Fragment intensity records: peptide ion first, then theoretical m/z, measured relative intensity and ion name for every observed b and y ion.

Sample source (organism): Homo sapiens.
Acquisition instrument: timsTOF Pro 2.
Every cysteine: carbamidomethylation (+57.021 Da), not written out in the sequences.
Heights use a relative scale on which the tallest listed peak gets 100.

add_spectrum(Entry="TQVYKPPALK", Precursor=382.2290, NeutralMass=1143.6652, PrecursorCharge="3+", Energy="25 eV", mz_values=[230.1135,260.1969,263.1734,329.1819,359.2001,428.2867,458.2867,492.2453,525.3395,653.4344,717.3930,816.4978,915.5662], intensity_values=[69,78,91,24,65,54,100,28,85,62,46,53,43], ion=["b2","y2","y5++","b3","b6++","y4","y8++","b4","y5","y6","b6","y7","y8"])

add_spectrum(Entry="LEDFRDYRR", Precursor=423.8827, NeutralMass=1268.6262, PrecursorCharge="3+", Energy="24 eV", mz_values=[243.1339,247.6453,331.2201,358.1609,456.7436,494.2834,505.2293,514.2570,548.2645,578.7783,609.3104,661.3304,776.3574,939.4207], intensity_values=[7,64,30,19,41,25,17,39,32,100,40,8,79,20], ion=["b2","y3++","y2","b3","y6++","y3","b4","y7++","b8++","y8++","y4","b5","b6","b7"])

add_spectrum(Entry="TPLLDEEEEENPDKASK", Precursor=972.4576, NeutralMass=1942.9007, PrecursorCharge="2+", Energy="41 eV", mz_values=[199.1077,312.1918,425.2758,433.2769,540.3028,645.3566,798.3880,888.4421,927.4305,1017.4847,1146.5273,1185.5157,1299.5587], intensity_values=[77,87,100,96,94,59,86,63,41,38,15,68,83], ion=["b2","b3","b4","y4","b5","y6","b7","y8","b8","y9","y10","b10","b11"])

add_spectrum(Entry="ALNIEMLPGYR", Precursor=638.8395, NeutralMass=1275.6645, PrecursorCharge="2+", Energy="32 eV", mz_values=[299.1714,412.2554,492.2565,541.2980,605.3406,672.3385,736.3810,785.4226,865.4236,882.4753,978.5077,1092.5507], intensity_values=[58,23,20,40,38,58,69,26,100,31,64,30], ion=["b3","b4","y4","b5","y5","b6","y6","b7","y7","b8","y8","y9"])

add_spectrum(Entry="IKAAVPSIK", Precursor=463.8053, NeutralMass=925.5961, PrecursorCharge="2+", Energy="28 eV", mz_values=[242.1863,260.1969,313.2234,347.2289,444.2816,483.3289,543.3501,614.3872,667.4138,685.4243,780.4978,813.5193], intensity_values=[8,7,7,5,45,7,9,19,8,100,4,12], ion=["b2","y2","b3","y3","y4","b5","y5","y6","b7","y7","b8","y8"])

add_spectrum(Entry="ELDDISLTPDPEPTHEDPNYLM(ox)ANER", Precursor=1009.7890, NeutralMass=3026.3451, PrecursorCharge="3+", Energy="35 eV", mz_values=[586.2719,673.3039,786.3880,887.4357,964.9258,1070.9657,1121.4895,1123.5200,1221.5475], intensity_values=[13,75,39,29,56,79,32,51,100], ion=["b5","b6","b7","b8","y16++","y18++","y19++","y9","y21++"])

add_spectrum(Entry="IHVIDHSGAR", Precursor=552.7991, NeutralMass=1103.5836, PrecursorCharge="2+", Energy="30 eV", mz_values=[251.1503,303.1775,350.2187,390.2096,463.3027,527.2685,578.3297,642.2954,715.3886,755.3795,802.4206,854.4479,859.4421,930.4792,991.5068], intensity_values=[56,23,44,25,11,29,32,32,9,97,9,100,22,9,14], ion=["b2","y3","b3","y4","b4","y5","b5","y6","b6","y7","b7","y8","b8","b9","y9"])

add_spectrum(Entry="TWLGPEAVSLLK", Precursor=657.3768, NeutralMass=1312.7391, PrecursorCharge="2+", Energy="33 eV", mz_values=[260.1969,288.1343,373.2809,401.2183,458.2398,460.3130,555.2925,559.3813,630.4185,684.3351,759.4611,854.4407,856.5139,913.5353,941.4727,1026.6194], intensity_values=[9,61,14,24,19,22,8,14,17,7,17,35,17,100,3,47], ion=["y2","b2","y3","b3","b4","y4","b5","y5","y6","b6","y7","b8","y8","y9","b9","y10"])

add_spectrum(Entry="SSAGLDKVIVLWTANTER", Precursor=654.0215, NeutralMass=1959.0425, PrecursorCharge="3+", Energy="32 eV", mz_values=[304.1616,416.2140,436.2478,439.2118,485.7820,495.7538,519.2521,531.2409,590.2892,635.3637,659.3359,685.8876,691.3369,758.4043,871.4883,877.4163,893.4965,970.5568,990.5003,1083.6409,1089.5687,1269.7201], intensity_values=[41,18,44,22,34,39,33,41,39,31,27,37,100,66,23,74,12,46,20,48,16,5], ion=["y2","b5","b9++","y7++","b10++","y8++","y4","b6","y5","b12++","b7","b13++","y6","b8","b9","y7","y16++","b10","y8","b11","y9","b12"])

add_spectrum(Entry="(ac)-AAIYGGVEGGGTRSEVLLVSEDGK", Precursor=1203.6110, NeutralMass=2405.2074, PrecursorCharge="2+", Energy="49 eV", mz_values=[298.1761,448.2038,461.2395,535.2358,634.3043,747.3883,959.5408], intensity_values=[100,75,72,73,69,42,55], ion=["b3","y4","b4","y5","y6","y7","y9"])

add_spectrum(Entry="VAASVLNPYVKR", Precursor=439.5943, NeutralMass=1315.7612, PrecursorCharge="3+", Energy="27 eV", mz_values=[242.1499,283.1765,303.2139,329.1819,331.7029,388.7243,402.2823,428.2504,445.2664,494.8005,538.3166,541.3344,565.3456,573.8351,609.3537,662.3984,776.4413,889.5254,988.5938,1075.6259,1146.6630], intensity_values=[20,12,30,33,65,37,29,36,36,28,50,15,42,100,23,63,74,52,18,26,24], ion=["b3","y4++","y2","b4","y5++","y6++","y3","b5","y7++","y8++","y9++","b6","y4","y10++","y11++","y5","y6","y7","y8","y9","y10"])

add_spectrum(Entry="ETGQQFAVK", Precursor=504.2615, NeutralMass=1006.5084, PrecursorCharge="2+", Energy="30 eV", mz_values=[231.0975,246.1812,317.2183,416.1776,464.2867,544.2361,592.3453,720.4039,762.3417,777.4254,878.4730], intensity_values=[18,15,20,15,9,13,50,27,16,100,71], ion=["b2","y2","y3","b4","y4","b5","y5","y6","b7","y7","y8"])

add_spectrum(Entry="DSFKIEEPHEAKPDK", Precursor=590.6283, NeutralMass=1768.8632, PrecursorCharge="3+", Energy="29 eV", mz_values=[359.1925,412.7167,461.2431,478.2296,487.2875,525.7643,542.2589,558.3246,590.2856,591.3137,606.7802,642.2988,646.8277,687.3672,706.3463,710.8752,720.3563,784.4094,812.3861,824.4261,849.3989,921.4789,946.4517,1179.5641], intensity_values=[23,100,65,38,17,69,33,55,76,64,92,55,60,98,63,80,42,70,83,32,81,52,46,13], ion=["y3","y7++","y8++","b4","y4","y9++","b9++","y5","y10++","b5","b10++","b11++","y11++","y6","b12++","y12++","b6","y13++","b14++","y7","b7","y8","b8","y10"])

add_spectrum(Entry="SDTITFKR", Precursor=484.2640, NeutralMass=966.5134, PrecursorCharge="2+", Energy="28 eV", mz_values=[303.2139,304.1139,417.1980,450.2823,518.2457,551.3300,664.4141,665.3141,765.4617,793.4091,880.4887], intensity_values=[7,9,14,21,14,100,28,5,42,7,5], ion=["y2","b3","b4","y3","b5","y4","y5","b6","y6","b7","y7"])